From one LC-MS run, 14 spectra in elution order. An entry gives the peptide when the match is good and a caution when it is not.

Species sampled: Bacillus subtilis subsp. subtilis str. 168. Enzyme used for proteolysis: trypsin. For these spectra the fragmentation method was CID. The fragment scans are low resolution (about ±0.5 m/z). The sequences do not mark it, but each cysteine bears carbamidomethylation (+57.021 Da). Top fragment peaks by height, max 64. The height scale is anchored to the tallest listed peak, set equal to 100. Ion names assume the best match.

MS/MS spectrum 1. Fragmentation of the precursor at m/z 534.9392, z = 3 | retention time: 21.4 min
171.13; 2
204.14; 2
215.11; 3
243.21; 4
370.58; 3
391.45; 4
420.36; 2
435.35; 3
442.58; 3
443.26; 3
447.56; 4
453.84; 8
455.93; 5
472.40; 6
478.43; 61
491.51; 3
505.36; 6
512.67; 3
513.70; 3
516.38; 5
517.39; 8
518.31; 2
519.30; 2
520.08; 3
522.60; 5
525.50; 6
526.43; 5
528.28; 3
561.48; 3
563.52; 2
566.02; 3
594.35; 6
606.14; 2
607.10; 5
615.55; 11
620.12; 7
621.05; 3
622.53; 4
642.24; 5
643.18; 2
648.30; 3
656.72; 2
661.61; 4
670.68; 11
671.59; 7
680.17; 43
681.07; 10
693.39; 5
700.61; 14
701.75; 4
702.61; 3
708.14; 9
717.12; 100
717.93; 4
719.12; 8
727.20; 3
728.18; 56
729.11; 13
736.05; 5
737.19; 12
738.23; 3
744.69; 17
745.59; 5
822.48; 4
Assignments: {"y2 +GK": 204.14, "y5 +FQN(+0.98)": 594.35, "y6 +V": 693.39, "y7 +E": 822.48, "y12++": 717.12, "y12+++": 478.43, "b2 +GI": 171.13, "b12++": 700.61, "y12-H2O++": 708.14}
Likeliest peptide: GIPRHGYEVFQN(+0.98)GK [fair, 80%] or GIPRHGYEVFQ(+0.98)NGK [speculative, 20%]

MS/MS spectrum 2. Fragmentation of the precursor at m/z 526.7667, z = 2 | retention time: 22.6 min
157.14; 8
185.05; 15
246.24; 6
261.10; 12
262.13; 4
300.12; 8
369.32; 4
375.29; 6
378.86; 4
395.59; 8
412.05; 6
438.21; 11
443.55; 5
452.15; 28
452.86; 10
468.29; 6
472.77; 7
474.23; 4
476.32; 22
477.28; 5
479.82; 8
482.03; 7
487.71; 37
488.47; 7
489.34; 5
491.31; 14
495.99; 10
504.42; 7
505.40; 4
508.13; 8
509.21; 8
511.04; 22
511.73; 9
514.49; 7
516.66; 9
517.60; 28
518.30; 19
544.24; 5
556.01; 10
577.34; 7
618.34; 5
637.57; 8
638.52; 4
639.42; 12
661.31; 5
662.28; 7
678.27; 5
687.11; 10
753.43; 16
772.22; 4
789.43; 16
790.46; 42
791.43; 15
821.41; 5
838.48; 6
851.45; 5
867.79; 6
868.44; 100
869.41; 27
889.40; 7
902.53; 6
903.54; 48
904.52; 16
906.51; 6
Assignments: {"y2 +VK": 246.24, "y3 +E": 375.29, "y4 +T": 476.32, "y5 +Y": 639.42, "y6 +N": 753.43, "y7 +D": 868.44, "y8++ +L": 491.31, "b2 +AL": 185.05, "b3 +D": 300.12, "b5 +NY": 577.34, "b6 +T": 678.27, "b8 +EV": 906.51, "y7-NH3": 851.45, "b6-NH3": 661.31, "b7-H2O": 789.43, "b7-NH3": 790.46, "b8-NH3": 889.40, "a2": 157.14, "y4 iso1": 477.28, "b7-NH3 iso1": 791.43, "y7 iso1": 869.41}
Likeliest peptide: ALDNYTEVK [firm, 99%]

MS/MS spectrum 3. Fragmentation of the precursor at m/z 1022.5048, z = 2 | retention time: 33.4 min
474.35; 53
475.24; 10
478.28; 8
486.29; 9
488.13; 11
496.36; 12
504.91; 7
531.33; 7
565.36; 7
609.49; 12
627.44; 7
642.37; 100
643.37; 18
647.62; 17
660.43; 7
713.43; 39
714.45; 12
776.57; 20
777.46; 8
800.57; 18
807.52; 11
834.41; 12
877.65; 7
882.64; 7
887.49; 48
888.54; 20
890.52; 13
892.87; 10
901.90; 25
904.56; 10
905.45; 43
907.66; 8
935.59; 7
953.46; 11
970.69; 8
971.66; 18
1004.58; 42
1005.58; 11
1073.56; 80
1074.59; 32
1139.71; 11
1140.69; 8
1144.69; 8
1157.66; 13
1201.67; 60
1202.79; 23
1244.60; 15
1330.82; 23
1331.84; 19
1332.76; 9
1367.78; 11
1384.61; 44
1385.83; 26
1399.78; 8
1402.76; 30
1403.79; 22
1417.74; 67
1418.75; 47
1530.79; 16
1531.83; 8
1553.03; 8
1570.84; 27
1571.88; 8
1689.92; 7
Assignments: {"y4": 474.35, "y6 +PA": 642.37, "y7 +A": 713.43, "y8 +S": 800.57, "y9 +S": 887.49, "y11 +GE": 1073.56, "y12 +A": 1144.69, "y13 +G": 1201.67, "y14 +E": 1330.82, "y15 +S": 1417.74, "y16 +I": 1530.79, "b6": 627.44, "b7 +S": 714.45, "b10 +EGA": 971.66, "b12 +GE": 1157.66, "b13 +S": 1244.60, "b15 +SA": 1402.76, "b17 +PA": 1570.84, "y15-H2O": 1399.78, "y17-H2O++": 807.52, "b5-H2O": 496.36, "b6-H2O": 609.49, "b9-H2O": 882.64, "b12-H2O": 1139.71, "a5": 486.29, "y4 iso1": 475.24, "y6 iso1": 643.37, "y9 iso1": 888.54, "y11 iso1": 1074.59, "b12-H2O iso1": 1140.69, "y13 iso1": 1202.79, "y14 iso1": 1331.84, "b15 iso1": 1403.79, "y15 iso1": 1418.75, "y16 iso1": 1531.83, "b17 iso1": 1571.88}
Likeliest peptide: EIIGTISEGAGESSAPAPTEK [firm, 99%]

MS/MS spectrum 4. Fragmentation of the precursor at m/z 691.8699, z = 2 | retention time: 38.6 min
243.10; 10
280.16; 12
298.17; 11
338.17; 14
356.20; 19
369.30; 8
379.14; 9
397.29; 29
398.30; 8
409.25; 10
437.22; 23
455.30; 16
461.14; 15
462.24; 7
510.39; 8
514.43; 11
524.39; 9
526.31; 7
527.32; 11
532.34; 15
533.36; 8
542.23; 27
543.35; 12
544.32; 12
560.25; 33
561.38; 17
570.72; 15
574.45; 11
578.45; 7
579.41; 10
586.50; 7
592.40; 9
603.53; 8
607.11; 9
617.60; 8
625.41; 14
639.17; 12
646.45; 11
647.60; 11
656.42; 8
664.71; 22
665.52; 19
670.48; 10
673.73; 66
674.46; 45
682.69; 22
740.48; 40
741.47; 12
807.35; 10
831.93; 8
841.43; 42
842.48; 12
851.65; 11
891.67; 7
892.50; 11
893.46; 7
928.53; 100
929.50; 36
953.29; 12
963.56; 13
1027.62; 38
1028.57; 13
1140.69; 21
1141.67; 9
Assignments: {"y4": 409.25, "y8": 841.43, "y9 +S": 928.53, "y10 +V": 1027.62, "y11 +I": 1140.69, "b2 +EI": 243.10, "b3 +I": 356.20, "b4 +V": 455.30, "b5 +S": 542.23, "b3-H2O": 338.17, "b5-H2O": 524.39, "y10++ or a5": 514.43, "b6-H2O or y6-H2O": 625.41, "y7 or b7": 740.48, "b5 iso1": 543.35, "y8 iso1": 842.48, "y9 iso1": 929.50, "y10 iso1": 1028.57, "y11 iso1": 1141.67}
Likeliest peptide: EIIVSTPHPTAAF [firm, 99%]

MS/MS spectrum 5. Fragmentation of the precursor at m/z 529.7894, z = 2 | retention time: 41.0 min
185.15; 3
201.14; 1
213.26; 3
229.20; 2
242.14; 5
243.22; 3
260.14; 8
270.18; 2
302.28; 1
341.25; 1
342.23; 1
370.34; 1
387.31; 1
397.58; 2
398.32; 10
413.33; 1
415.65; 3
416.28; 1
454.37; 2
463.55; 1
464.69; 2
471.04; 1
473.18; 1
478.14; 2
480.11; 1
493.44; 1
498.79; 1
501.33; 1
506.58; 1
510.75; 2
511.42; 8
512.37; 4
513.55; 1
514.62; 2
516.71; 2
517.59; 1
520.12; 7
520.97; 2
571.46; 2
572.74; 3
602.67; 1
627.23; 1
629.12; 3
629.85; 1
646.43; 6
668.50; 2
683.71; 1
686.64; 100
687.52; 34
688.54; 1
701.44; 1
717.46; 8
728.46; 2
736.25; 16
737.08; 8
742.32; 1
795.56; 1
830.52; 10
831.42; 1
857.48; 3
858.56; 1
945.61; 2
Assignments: {"y6": 646.43, "y7 +A": 717.46, "y8 +I": 830.52, "y8 iso1": 831.42}
Likeliest peptide: IDIADVDIGK [good, 85%]

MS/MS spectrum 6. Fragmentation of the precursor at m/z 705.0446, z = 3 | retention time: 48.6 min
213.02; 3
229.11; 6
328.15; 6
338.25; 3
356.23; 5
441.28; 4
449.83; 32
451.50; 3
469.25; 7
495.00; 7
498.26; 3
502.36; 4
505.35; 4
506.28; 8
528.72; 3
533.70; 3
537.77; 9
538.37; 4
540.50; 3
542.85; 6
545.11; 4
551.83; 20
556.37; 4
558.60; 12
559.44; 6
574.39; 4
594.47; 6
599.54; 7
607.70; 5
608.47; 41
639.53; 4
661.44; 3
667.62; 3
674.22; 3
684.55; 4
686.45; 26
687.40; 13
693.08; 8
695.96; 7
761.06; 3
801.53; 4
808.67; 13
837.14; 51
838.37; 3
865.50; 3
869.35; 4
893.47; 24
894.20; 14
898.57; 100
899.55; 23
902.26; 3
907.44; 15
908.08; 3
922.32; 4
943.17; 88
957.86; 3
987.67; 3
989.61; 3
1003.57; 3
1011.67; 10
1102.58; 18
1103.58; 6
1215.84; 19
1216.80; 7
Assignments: {"y6": 686.45, "y7 +D": 801.53, "y8 +P": 898.57, "y8++": 449.83, "y9 +L": 1011.67, "y9++": 506.28, "y14++": 808.67, "y15++ +G": 837.14, "y15+++": 558.60, "y16++ +I": 893.47, "y17++ +V": 943.17, "b2 +VE": 229.11, "b4 +VI": 441.28, "b5 +G": 498.26, "b9": 989.61, "b10 +L": 1102.58, "b10++": 551.83, "b11 +L": 1215.84, "b11++": 608.47, "y6 iso1": 687.40, "y8 iso1": 899.55, "b10 iso1": 1103.58, "b11 iso1": 1216.80}
Likeliest peptide: VEVIGCSR(+0.98)SLLPDPVETLK [tentative, 40%]

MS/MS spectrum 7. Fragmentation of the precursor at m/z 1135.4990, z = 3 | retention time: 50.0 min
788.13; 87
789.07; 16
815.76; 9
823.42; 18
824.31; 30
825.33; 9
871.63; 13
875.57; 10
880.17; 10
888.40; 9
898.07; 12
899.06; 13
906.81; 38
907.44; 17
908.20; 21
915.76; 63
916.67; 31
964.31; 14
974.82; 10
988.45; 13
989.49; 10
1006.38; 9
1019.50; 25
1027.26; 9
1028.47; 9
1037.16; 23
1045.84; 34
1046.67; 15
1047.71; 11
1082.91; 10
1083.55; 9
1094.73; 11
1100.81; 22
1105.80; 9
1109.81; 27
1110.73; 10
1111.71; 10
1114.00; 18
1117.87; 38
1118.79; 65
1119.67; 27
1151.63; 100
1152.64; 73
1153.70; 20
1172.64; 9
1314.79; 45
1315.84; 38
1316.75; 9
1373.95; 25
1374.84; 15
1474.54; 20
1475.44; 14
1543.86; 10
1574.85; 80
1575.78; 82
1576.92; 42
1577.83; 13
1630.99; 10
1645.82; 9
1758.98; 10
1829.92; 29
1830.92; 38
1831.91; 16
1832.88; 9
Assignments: {"y9": 1151.63, "y10 +Y": 1314.79, "y12 +PY": 1574.85, "y12++": 788.13, "y17++": 1045.84, "b13": 1543.86, "b16 +SEA": 1830.92, "b15-H2O++": 871.63, "y13 or y27++": 1645.82, "y10 iso1": 1315.84, "y12 iso1": 1575.78, "b16 iso1": 1831.91}
Likeliest peptide: NENVSNPMQ(+0.98)HYDLSEAPYYPDDLQSYWK [speculative, 35%] or NENVSN(+0.98)PMQHYDLSEAPYYPDDLQSYWK [speculative, 15%] or NENVSNPMQHYDLSEAPYYPDDLQSYWK isolated at M+1 [speculative, 10%] or N(+0.98)ENVSNPMQHYDLSEAPYYPDDLQSYWK [speculative, 10%]

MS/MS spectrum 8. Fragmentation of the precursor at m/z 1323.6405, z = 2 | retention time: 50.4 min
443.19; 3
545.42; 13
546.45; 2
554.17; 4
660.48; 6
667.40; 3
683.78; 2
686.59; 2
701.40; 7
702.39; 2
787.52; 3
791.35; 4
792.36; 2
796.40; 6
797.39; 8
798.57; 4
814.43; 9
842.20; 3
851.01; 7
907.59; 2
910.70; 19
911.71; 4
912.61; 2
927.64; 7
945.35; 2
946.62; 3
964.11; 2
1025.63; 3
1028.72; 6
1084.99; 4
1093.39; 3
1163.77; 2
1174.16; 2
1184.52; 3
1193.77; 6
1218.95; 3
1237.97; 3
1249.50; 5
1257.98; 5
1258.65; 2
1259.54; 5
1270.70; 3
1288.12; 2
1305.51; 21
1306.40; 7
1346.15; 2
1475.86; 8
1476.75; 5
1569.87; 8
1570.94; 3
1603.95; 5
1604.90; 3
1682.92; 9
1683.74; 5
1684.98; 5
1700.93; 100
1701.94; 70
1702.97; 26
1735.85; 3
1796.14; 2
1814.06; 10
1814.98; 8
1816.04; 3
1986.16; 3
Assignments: {"y4": 545.42, "y5 +D": 660.48, "y6 +H": 797.39, "y7 +L": 910.70, "y8 +D": 1025.63, "y12": 1475.86, "y14 +GA": 1603.95, "y15 +P": 1700.93, "y15++": 851.01, "y16 +L": 1814.06, "y16++": 907.59, "y17++ +L": 964.11, "y18++ +E": 1028.72, "b16": 1735.85, "b18 +LH": 1986.16, "y15-H2O": 1682.92, "y16-H2O": 1796.14, "b4-H2O": 443.19, "b6-H2O": 701.40, "b7-H2O": 814.43, "b8-H2O": 927.64, "y4 iso1": 546.45, "b6-H2O iso1": 702.39, "y6 iso1": 798.57, "y7 iso1": 911.71, "y12 iso1": 1476.75, "y14 iso1": 1604.90, "y15-H2O iso1": 1683.74, "y15 iso1": 1701.94, "y16 iso1": 1814.98}
Likeliest peptide: EMTVEELLPGAFSSEDLHDERKL isolated at M+1 [firm, 99%]

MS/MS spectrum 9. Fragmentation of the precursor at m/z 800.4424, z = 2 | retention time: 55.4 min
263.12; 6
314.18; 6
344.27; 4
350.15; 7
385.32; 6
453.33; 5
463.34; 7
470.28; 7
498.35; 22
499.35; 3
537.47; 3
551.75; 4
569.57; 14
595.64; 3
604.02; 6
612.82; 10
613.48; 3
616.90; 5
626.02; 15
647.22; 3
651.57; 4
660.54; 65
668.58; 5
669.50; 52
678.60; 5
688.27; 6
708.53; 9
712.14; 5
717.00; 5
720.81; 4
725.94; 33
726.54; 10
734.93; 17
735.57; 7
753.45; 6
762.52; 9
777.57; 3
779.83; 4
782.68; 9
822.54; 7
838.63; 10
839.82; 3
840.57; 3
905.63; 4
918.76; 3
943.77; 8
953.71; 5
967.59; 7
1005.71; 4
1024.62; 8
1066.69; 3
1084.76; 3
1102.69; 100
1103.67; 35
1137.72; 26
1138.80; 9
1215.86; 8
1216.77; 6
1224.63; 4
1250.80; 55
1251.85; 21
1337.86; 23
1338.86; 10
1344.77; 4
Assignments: {"y2 +ML": 263.12, "y3 +S": 350.15, "y4 +L": 463.34, "y7 +EGL": 762.52, "y9 +SR": 1005.71, "y10 +P": 1102.69, "y11 +L": 1215.86, "y12 +E": 1344.77, "y13++ +A": 708.53, "b4": 385.32, "b5 +L": 498.35, "b8 +PSR": 838.63, "b9 +E": 967.59, "b10 +G": 1024.62, "b11 +L": 1137.72, "b11++": 569.57, "b12 +L": 1250.80, "b12++": 626.02, "b13 +S": 1337.86, "b13++": 669.50, "b14++ +M": 734.93, "y10-H2O": 1084.76, "b13-H2O++": 660.54, "b14-H2O++": 725.94, "b5 iso1": 499.35, "b8 iso1": 839.82, "y10 iso1": 1103.67, "b11 iso1": 1138.80, "y11 iso1": 1216.77, "b12 iso1": 1251.85, "b13 iso1": 1338.86}
Likeliest peptide: ALAELPSREGLLSML [firm, 99%]

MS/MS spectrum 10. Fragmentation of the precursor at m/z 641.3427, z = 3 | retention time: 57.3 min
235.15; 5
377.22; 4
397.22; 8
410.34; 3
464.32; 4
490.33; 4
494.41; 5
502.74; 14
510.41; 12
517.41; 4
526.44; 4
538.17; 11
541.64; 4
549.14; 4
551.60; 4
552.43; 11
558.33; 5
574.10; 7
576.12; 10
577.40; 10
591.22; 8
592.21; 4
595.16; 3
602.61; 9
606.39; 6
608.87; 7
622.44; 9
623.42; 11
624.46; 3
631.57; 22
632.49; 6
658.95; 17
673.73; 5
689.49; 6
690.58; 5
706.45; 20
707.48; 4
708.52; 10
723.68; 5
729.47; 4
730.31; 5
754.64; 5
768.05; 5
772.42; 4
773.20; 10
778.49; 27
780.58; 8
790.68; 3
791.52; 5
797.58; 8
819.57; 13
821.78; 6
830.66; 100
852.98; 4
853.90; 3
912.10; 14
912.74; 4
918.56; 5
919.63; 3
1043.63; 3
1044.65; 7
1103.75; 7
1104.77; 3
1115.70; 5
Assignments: {"y4": 464.32, "y5 +I": 577.40, "y6 +E": 706.45, "y7 +I": 819.57, "y8 +V": 918.56, "y9++ +R": 538.17, "y10++ +E": 602.61, "y11++ +L": 658.95, "y12++ +V": 708.52, "y13++ +Q(+0.98)": 773.20, "y14++ +D": 830.66, "y15++ +Y": 912.10, "b5": 606.39, "b8++ +LER": 502.74, "b9 +V": 1103.75, "b9++": 552.43, "b13++": 780.58, "b4-NH3": 490.33, "a2": 235.15, "y6 iso1": 707.48, "y8 iso1": 919.63, "b9 iso1": 1104.77}
Likeliest peptide: VYDQ(+0.98)VLERVIEITESK [good, 95%]

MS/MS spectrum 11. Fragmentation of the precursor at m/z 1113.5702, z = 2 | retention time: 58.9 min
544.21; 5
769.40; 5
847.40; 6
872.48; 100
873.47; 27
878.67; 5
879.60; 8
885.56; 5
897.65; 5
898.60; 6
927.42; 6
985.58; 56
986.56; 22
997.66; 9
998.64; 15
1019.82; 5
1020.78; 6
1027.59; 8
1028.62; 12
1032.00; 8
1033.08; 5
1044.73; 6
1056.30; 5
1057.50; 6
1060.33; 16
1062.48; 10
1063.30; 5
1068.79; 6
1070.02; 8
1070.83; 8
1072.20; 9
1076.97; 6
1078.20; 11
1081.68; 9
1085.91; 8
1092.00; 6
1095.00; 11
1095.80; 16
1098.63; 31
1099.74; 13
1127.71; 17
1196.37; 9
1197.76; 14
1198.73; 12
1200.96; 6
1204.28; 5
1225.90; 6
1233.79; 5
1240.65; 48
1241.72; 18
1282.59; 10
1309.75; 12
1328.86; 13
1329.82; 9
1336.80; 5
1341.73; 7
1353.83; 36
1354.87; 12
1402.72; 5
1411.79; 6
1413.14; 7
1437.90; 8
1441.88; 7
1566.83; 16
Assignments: {"y7": 872.48, "y8 +L": 985.58, "y9 +L": 1098.63, "y10 +V": 1197.76, "y11 +M": 1328.86, "y12 +I": 1441.88, "b9": 897.65, "b10 +M": 1028.62, "b11 +V": 1127.71, "b12 +L": 1240.65, "b13 +L": 1353.83, "y9-NH3": 1081.68, "b9-H2O": 879.60, "b13-NH3": 1336.80, "y7 iso1": 873.47, "y8 iso1": 986.56, "y9 iso1": 1099.74, "y10 iso1": 1198.73, "b12 iso1": 1241.72, "y11 iso1": 1329.82, "b13 iso1": 1354.87}
Likeliest peptide: EAAAQAEIIMVLLPDEQQQK isolated at M+1 [fair, 70%]

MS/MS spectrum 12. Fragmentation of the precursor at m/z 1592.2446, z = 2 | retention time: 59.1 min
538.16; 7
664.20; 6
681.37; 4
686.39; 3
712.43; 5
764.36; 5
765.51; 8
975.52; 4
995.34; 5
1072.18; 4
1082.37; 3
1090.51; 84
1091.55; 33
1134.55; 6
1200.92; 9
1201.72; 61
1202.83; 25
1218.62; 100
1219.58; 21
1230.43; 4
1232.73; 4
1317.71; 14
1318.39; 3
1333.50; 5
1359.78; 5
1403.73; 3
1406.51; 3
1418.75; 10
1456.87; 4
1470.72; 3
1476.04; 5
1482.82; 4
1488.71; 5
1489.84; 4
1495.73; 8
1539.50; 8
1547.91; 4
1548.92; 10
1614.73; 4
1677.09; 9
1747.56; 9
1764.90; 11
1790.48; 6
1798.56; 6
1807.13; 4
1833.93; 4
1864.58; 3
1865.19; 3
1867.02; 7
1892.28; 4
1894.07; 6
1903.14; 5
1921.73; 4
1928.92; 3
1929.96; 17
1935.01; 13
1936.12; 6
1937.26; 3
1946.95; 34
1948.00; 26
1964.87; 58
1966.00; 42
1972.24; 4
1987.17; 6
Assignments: {"y6": 765.51, "y10": 1218.62, "y11 +V": 1317.71, "y12 +T": 1418.75, "y13 +E": 1547.91, "y16 +EEE": 1935.01, "b16": 1764.90, "b18 +TV": 1964.87, "y8-H2O": 975.52, "b13-H2O": 1359.78, "b14-H2O": 1488.71, "b18-H2O": 1946.95, "b10 or y9": 1090.51, "y10 iso1": 1219.58, "b14-H2O iso1": 1489.84, "y16 iso1": 1936.12, "b18-H2O iso1": 1948.00, "b18 iso1": 1966.00}
Likeliest peptide: DLISSLMNSESAEEEETVQPEVTYEQPK isolated at M+1 [good, 90%]

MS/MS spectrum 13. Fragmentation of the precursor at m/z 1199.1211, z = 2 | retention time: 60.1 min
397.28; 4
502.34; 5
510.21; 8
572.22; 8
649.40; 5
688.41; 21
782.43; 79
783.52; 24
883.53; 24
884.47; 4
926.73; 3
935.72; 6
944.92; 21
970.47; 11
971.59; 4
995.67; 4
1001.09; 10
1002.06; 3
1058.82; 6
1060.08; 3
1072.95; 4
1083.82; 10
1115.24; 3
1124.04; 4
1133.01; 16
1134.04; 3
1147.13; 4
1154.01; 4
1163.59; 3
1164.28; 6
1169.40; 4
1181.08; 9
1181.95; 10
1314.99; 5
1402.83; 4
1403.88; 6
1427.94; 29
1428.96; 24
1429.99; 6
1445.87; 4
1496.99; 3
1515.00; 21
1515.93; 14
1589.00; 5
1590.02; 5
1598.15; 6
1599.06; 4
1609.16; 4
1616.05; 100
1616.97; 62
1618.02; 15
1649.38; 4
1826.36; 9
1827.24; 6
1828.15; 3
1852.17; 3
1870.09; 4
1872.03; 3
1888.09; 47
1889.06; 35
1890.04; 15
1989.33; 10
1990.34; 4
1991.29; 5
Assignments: {"y4": 572.22, "y6 +PL": 782.43, "y7 +T": 883.53, "y8 +S": 970.47, "y9 +L": 1083.82, "y11 +RY": 1402.83, "y13 +GE": 1589.00, "y16 +PSN(+0.98)": 1888.09, "y16++": 944.92, "y17++ +I": 1001.09, "b4": 397.28, "b10": 995.67, "b12 +RY": 1314.99, "b13 +L": 1427.94, "b14 +S": 1515.00, "b15 +T": 1616.05, "b17 +PL": 1826.36, "b18 +Y": 1989.33, "b20++ +QF": 1133.01, "y16-H2O": 1870.09, "y16-H2O++": 935.72, "b14-H2O": 1496.99, "b15-H2O": 1598.15, "y6 iso1": 783.52, "y7 iso1": 884.47, "y8 iso1": 971.59, "b13 iso1": 1428.96, "b14 iso1": 1515.93, "y13 iso1": 1590.02, "b15 iso1": 1616.97, "b17 iso1": 1827.24, "y16 iso1": 1889.06, "b18 iso1": 1990.34}
Likeliest peptide: VLAIIPSN(+0.98)GERYLSTPLYQFD [good, 90%]

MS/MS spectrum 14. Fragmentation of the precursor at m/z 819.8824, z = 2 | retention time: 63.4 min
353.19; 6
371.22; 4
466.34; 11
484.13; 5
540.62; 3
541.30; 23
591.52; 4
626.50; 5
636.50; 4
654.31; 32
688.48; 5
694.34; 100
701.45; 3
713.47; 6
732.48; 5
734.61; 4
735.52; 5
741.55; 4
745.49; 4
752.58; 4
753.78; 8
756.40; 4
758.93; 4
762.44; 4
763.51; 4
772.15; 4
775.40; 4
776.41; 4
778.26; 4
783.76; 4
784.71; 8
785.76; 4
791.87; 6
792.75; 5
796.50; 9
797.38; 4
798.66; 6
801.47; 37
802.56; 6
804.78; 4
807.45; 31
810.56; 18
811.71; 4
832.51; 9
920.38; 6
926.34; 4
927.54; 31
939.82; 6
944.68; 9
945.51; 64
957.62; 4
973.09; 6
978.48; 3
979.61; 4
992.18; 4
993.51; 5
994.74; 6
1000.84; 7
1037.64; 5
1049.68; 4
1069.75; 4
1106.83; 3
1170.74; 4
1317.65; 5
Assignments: {"y7": 694.34, "y8 +L": 807.45, "y10 +EL": 1049.68, "b7": 832.51, "b8 +L": 945.51, "b11 +PGA": 1170.74, "b12 +F": 1317.65, "b6-H2O": 701.45, "b8-H2O": 927.54}
Likeliest peptide: EMTVEELLPGAFSSE [firm, 99%]